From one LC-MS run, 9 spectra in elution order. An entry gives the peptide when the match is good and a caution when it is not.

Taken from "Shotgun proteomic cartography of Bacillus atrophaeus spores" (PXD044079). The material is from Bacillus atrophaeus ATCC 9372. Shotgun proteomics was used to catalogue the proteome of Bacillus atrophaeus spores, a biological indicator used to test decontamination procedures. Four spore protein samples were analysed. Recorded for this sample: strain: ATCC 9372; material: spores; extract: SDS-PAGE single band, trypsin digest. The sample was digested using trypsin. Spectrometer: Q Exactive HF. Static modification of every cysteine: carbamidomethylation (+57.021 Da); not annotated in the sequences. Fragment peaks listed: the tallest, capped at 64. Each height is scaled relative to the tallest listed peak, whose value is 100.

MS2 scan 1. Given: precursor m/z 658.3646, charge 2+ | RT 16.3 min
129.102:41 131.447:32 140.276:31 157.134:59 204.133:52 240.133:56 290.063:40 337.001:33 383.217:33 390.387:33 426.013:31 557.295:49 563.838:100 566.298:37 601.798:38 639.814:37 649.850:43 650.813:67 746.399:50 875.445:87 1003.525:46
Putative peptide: AIQKELGDKEGK, high
Labelled peaks:
  204.133 y2 +GK
  746.399 y7
  875.445 y8 +E
  1003.525 y9 +K
  566.298 y10++ +Q
  129.102 y1-H2O
  557.295 y10-H2O++
  157.134 a2
  649.850 prec-NH3++

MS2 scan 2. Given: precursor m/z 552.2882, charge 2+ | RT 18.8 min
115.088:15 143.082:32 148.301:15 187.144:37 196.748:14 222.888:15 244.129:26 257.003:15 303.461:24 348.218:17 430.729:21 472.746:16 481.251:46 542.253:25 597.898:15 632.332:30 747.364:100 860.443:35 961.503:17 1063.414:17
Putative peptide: AATLDEAREK, high
Labelled peaks:
  632.332 y5
  747.364 y6 +D
  860.443 y7 +L
  430.729 y7++
  961.503 y8 +T
  481.251 y8++
  143.082 b2 +AA
  244.129 b3 +T
  115.088 a2

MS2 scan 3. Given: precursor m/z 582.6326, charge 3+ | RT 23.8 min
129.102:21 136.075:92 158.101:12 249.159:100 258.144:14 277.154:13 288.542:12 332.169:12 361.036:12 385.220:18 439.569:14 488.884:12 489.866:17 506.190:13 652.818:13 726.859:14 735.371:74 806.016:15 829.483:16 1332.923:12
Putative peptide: YLTGTDEHGQKIQQK, low
Labelled peaks:
  829.483 y7
  735.371 y13++
  277.154 b2 +YL
  129.102 y1-H2O
  258.144 y2-NH3
  385.220 y3-H2O
  726.859 y13-NH3++
  249.159 a2
  136.075 Imm-Y

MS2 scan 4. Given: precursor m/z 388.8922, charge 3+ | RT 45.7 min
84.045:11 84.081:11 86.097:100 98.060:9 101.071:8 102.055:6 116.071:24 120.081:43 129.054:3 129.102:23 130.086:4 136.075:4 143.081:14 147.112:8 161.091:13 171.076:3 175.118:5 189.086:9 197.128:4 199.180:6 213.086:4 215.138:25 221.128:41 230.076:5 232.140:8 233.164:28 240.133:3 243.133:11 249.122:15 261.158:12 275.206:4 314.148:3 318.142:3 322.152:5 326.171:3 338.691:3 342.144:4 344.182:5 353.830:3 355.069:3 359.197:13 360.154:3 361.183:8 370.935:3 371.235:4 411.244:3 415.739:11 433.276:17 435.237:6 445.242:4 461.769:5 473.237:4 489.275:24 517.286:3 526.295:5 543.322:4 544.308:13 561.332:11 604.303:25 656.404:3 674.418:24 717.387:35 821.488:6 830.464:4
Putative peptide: LETFLQGTKK, very high
Labelled peaks:
  147.112 y1 +K
  275.206 y2 +K
  433.276 y4 +GT
  561.332 y5 +Q
  674.418 y6 +L
  821.488 y7 +F
  411.244 y7++
  461.769 y8++ +T
  526.295 y9++ +E
  243.133 b2 +LE
  344.182 b3 +T
  129.102 y1-H2O
  130.086 y1-NH3
  543.322 y5-H2O
  544.308 y5-NH3
  656.404 y6-H2O
  517.286 y9-H2O++
  326.171 b3-H2O
  473.237 b4-H2O
  215.138 a2
  221.128 internal TF-CO
  233.164 internal FL-CO
  249.122 internal TF
  261.158 internal FL
  84.045 Imm-E-H2O
  84.081 Imm-K-NH3
  86.097 Imm-L/I
  101.071 Imm-Q
  102.055 Imm-E
  120.081 Imm-F
Probable second peptide in the scan: STFIIDKEGR, charge 3, m/z 389.21; its peaks: y1 175.118, b2 189.086, y2 232.140, y3 361.183, y4 489.275, y5 604.303, y6 717.387

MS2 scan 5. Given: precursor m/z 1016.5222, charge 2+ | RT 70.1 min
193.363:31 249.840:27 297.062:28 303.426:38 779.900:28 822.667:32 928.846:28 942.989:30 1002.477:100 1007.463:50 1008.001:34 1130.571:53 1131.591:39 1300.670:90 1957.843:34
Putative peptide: FPETSGIGIKPVSEEGTQR, low
Labelled peaks:
  1002.477 y9
  1130.571 y10 +K
  1300.670 y12 +GI
  942.989 y18++
  1008.001 prec-NH3++

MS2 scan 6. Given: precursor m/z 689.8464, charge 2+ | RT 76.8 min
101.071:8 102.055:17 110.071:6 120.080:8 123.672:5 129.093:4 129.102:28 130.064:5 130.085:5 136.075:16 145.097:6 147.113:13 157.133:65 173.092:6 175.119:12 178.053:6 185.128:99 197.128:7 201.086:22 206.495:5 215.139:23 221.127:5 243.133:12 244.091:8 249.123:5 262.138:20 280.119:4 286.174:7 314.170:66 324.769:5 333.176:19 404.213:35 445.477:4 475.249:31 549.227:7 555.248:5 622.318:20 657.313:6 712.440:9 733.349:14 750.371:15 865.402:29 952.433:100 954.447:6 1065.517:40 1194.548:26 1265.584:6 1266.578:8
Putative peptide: LAELSDQFAAADK, very high
Labelled peaks:
  147.113 y1 +K
  262.138 y2 +D
  333.176 y3 +A
  404.213 y4 +A
  475.249 y5 +A
  622.318 y6 +F
  750.371 y7 +Q
  865.402 y8 +D
  952.433 y9 +S
  1065.517 y10 +L
  185.128 b2 +LA
  314.170 b3 +E
  129.102 y1-H2O
  130.085 y1-NH3
  733.349 y7-NH3
  157.133 a2
  286.174 a3
  173.092 internal AE-CO
  201.086 internal AE
  215.139 internal EL-CO
  243.133 internal EL
  244.091 internal DQ
  101.071 Imm-Q
  102.055 Imm-E
  120.080 Imm-F

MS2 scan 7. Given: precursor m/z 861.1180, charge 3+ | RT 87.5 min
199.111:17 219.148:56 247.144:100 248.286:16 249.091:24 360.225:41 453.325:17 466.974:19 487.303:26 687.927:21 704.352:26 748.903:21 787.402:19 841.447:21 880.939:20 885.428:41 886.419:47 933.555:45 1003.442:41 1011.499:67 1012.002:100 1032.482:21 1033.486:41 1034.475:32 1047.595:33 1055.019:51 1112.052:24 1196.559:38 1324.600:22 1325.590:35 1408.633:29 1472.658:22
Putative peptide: FVILSPDENAGYEVNPHLVSRPK, high
Labelled peaks:
  487.303 y4
  933.555 y8
  1047.595 y9 +N
  1011.499 y18++
  1055.019 y19++ +S
  247.144 b2 +FV
  360.225 b3 +I
  219.148 a2
  1012.002 y18++ 13C

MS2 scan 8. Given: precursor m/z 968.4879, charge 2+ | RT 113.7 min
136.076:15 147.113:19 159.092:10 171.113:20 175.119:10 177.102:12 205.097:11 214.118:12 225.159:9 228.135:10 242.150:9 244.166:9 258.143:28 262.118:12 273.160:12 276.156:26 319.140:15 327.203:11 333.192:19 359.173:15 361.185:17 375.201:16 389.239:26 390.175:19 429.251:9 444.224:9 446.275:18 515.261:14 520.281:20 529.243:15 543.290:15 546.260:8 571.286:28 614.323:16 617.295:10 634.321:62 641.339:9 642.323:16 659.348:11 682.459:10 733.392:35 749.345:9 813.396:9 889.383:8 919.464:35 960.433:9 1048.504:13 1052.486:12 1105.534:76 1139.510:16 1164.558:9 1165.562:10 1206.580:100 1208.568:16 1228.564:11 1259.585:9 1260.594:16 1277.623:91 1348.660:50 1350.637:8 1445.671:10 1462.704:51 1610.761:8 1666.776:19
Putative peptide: IGVGFNAATGEWVNMIEK, very high
Labelled peaks:
  147.113 y1 +K
  276.156 y2 +E
  389.239 y3 +I
  520.281 y4 +M
  634.321 y5 +N
  733.392 y6 +V
  919.464 y7 +W
  1048.504 y8 +E
  1105.534 y9 +G
  1206.580 y10 +T
  1277.623 y11 +A
  1348.660 y12 +A
  1462.704 y13 +N
  1666.776 y15 +GF
  171.113 b2 +IG
  327.203 b4 +VG
  659.348 b7 +FNA
  258.143 y2-H2O
  617.295 y5-NH3
  1260.594 y11-NH3
  1445.671 y13-NH3
  571.286 b6-NH3
  641.339 b7-H2O
  642.323 b7-NH3
  177.102 internal GF-CO
  205.097 internal GF
  214.118 internal VN
  262.118 internal FN
  319.140 internal GFN
  359.173 internal NMI
  361.185 internal GVGF
  390.175 internal GFNA
  529.243 internal EWVN
  159.092 Imm-W

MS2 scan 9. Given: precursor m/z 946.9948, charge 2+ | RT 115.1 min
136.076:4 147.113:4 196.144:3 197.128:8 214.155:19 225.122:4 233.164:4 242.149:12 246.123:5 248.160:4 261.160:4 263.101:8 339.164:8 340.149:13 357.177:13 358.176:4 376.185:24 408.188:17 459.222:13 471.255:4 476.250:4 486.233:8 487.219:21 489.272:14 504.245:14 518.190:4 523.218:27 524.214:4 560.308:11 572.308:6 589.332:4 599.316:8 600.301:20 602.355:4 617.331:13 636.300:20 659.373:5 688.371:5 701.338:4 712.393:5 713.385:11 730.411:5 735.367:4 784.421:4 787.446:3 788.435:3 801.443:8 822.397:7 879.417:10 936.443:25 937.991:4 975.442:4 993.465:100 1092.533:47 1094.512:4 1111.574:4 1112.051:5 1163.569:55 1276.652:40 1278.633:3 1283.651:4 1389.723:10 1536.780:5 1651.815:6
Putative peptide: QIDFLLAVGGGSVIDCTK, very high
Labelled peaks:
  147.113 y1 +K
  248.160 y2 +T
  408.188 y3 +C
  523.218 y4 +D
  636.300 y5 +I
  735.367 y6 +V
  822.397 y7 +S
  879.417 y8 +G
  936.443 y9 +G
  993.465 y10 +G
  1092.533 y11 +V
  1163.569 y12 +A
  1276.652 y13 +L
  1389.723 y14 +L
  1651.815 y16 +DF
  242.149 b2 +QI
  357.177 b3 +D
  504.245 b4 +F
  617.331 b5 +L
  730.411 b6 +L
  801.443 b7 +A
  975.442 y10-H2O
  225.122 b2-NH3
  339.164 b3-H2O
  340.149 b3-NH3
  486.233 b4-H2O
  487.219 b4-NH3
  599.316 b5-H2O
  600.301 b5-NH3
  712.393 b6-H2O
  713.385 b6-NH3
  784.421 b7-NH3
  214.155 a2
  476.250 a4
  589.332 a5
  937.991 prec-H2O++
  233.164 internal FL-CO
  261.160 internal FL
  263.101 internal DF
  376.185 internal IDF
  489.272 internal IDFL